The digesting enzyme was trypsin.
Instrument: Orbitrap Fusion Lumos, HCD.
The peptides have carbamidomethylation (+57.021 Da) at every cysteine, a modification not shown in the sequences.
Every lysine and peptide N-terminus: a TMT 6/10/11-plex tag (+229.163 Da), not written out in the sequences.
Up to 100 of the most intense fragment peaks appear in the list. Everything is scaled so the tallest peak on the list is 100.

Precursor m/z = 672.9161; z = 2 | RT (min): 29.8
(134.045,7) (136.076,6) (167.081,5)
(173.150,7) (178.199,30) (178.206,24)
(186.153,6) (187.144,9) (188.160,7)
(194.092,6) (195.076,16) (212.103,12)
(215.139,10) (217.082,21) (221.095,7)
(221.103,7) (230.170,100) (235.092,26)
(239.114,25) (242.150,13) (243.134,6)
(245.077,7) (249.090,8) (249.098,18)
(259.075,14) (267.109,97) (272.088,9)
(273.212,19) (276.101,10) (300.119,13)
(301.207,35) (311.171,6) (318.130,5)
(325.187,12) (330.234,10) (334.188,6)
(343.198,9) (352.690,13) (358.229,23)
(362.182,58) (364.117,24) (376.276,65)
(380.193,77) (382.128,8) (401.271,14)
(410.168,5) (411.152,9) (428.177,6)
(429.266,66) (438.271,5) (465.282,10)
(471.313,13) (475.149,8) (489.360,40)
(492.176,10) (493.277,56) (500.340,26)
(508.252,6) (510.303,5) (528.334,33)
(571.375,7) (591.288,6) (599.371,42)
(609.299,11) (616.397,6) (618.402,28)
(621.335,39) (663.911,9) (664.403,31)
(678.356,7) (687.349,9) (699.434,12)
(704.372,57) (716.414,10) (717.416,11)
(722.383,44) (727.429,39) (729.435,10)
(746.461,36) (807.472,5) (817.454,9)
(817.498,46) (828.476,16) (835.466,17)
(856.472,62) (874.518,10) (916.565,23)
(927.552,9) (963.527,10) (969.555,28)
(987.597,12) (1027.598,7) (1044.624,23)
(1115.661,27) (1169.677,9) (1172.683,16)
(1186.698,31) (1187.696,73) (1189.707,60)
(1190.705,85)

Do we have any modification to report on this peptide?
Negative.

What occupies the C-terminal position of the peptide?
Residue: lysine (K).

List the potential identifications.
AQVAQELK [almost certain]

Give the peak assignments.
230.170: tag ion
273.212: a1+
301.207: b1+
376.276: y1+
401.271: a2+
429.266: b2+
489.360: y2+
500.340: a3+
528.334: b3+
571.375: a4+
599.371: b4+
618.402: y3+
663.911: prec-H2O++
664.403: prec-NH3++
699.434: a5+
727.429: b5+
729.435: y4-NH3+
746.461: y4+
817.498: y5+
828.476: a6+
856.472: b6+
916.565: y6+
969.555: b7+
1027.598: y7-NH3+
1044.624: y7+